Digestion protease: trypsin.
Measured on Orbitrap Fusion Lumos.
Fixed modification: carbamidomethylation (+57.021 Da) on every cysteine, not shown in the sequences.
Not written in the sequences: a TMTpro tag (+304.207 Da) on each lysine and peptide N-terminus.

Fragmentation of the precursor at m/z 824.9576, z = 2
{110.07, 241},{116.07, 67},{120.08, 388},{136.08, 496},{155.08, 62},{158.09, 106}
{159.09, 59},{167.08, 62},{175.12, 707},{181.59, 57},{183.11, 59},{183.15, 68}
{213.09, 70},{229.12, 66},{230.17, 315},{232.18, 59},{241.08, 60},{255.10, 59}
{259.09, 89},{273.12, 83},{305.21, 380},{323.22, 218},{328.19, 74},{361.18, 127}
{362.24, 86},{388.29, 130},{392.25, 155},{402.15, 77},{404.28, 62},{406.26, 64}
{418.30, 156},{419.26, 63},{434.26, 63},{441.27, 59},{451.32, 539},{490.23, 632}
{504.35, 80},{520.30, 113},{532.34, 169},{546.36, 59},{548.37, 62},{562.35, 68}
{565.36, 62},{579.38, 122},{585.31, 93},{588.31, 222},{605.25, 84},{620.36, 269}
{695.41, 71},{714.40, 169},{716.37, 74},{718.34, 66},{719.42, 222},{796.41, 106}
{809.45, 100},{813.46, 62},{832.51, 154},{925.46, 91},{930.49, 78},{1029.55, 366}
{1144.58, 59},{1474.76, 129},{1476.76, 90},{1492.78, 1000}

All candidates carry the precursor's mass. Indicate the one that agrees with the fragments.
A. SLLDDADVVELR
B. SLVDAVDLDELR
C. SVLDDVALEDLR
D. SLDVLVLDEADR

D
Matching b and y ions: 3 for A, 5 for B, 4 for C and 12 for D.

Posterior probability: 0.99
Interpreted peaks: 158.09 -> y1-NH3, 175.12 -> y1, 273.12 -> y2-NH3, 305.21 -> whole tag, 328.19 -> internal LDV, 361.18 -> y3, 392.25 -> b1, 441.27 -> internal LDVL, 490.23 -> y4, 605.25 -> y5, 620.36 -> b3, 718.34 -> y6, 719.42 -> b4, 832.51 -> b5, 930.49 -> y8, 1029.55 -> y9, 1144.58 -> y10